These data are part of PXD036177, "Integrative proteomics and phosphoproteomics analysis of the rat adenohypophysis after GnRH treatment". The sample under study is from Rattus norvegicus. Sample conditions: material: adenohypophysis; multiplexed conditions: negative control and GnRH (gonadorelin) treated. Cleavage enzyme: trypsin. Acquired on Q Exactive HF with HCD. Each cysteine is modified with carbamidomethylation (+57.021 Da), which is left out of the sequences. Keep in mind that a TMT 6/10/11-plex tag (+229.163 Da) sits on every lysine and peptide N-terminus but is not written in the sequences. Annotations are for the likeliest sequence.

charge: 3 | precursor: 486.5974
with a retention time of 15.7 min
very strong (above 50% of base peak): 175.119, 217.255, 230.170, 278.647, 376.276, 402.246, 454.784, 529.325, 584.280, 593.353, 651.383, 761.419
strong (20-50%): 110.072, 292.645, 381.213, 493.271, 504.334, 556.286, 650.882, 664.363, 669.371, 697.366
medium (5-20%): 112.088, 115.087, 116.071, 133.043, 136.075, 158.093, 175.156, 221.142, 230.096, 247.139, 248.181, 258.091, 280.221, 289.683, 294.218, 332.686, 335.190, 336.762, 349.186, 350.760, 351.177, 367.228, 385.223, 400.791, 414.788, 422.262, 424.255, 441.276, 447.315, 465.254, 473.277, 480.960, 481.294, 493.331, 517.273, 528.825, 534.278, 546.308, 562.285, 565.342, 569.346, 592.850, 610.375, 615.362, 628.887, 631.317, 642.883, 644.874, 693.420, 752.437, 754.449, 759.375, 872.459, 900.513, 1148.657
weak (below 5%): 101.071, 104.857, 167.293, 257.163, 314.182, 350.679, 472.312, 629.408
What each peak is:
- 101.071: imm(Q)
- 110.072: imm(H)
- 133.043: imm(C(cam))
- 230.170: whole tag
- 292.645: b3++
- 332.686: y3++
- 349.186: b4++
- 367.228: b1
- 376.276: y1
- 381.213: y4++
- 424.255: b2
- 504.334: y2
- 556.286: a3
- 584.280: b3
- 664.363: y3
- 669.371: a4
- 697.366: b4
- 761.419: y4
Assignment: HGCIPCQK
Certainty: 99%
Modified residues: only the fixed ones
Chemical formula: C56[13C]8H106N16[15N]2O16S2
Error: +1.3 ppm
Share of listed intensity explained: 36%
Bonds covered: 7 of 7
Taxon: Rattus norvegicus
Observed mass: 1456.770 Da
Order not fixed by the main ion series: none